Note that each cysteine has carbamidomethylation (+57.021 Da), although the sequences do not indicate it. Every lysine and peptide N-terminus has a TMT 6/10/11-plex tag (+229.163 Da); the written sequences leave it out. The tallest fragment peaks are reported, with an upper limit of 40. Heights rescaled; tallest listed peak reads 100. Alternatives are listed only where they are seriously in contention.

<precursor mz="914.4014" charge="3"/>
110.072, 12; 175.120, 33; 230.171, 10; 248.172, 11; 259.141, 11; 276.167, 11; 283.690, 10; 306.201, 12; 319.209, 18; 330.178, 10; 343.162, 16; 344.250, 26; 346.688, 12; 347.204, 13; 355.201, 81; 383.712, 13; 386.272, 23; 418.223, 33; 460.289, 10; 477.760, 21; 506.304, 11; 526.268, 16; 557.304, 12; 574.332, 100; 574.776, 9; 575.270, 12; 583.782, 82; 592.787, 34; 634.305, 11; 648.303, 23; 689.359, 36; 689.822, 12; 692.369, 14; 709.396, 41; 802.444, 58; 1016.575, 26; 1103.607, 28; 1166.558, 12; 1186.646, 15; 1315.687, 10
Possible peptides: {"RHADGS[Phospho]FS[Phospho]DEM[Oxidation]STILDNLATR": "55%", "RHADGS[Phospho]FSDEM[Oxidation]S[Phospho]TILDNLATR": "35%"}
From protein: Pro-glucagon (Gcg, P55095)
Fragment matches (best match): 574.332 y5, 355.201 b4^2, 802.444 y7, 709.396 b4, 689.359 y6, 175.120 y1, 418.223 b6-H3PO4^2, 1103.607 y10, 1016.575 y9, 386.272 b1, 343.162 int. LDN, 1186.646 y11-CH4SO, 692.369 b4-NH3, 347.204 y3, 383.712 b5^2, 346.688 b4-NH3^2, 110.072 immonium H, 557.304 y5-NH3, 259.141 y2-NH3, 506.304 b2-NH3, 276.167 y2, 230.171 intact tag, 330.178 y3-NH3, 1315.687 y12-CH4SO, 460.289 y4

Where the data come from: Source species: Mus musculus. Sample details: strain: C57BL/6J; material: pancreatic islets.